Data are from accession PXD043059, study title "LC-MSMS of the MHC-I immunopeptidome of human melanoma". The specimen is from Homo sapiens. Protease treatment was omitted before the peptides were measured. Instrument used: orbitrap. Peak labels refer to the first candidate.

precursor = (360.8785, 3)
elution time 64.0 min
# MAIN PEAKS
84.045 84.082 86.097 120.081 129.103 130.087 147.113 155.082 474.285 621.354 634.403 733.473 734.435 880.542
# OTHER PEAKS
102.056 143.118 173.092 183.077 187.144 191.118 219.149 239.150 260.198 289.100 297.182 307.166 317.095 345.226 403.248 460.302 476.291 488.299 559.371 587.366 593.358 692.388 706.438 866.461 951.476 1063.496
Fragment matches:
147.113	y1 +K
260.198	y2 +L
634.403	y5 +RAF
733.473	y6 +V
880.542	y7 +F
476.291	y8++ +A
129.103	y1-H2O
130.087	y1-NH3
183.077	b2-H2O
102.056	a1
173.092	a2
403.248	internal FVR
474.285	internal AFVR
488.299	internal RAFL
84.045	E-H2O immonium
84.082	K-NH3 immonium
86.097	L/I immonium
120.081	F immonium
Proposed sequence: EAFVRAFLK, near certain, 99%
Modified residues: none
Elemental formula: C52H81N13O12
Matched intensity: 71%
Bonds covered: 6 of 8
Protein: Ribonuclease P protein subunit p29 (POP4, O95707)
Order not shown by the fragments: R5-F7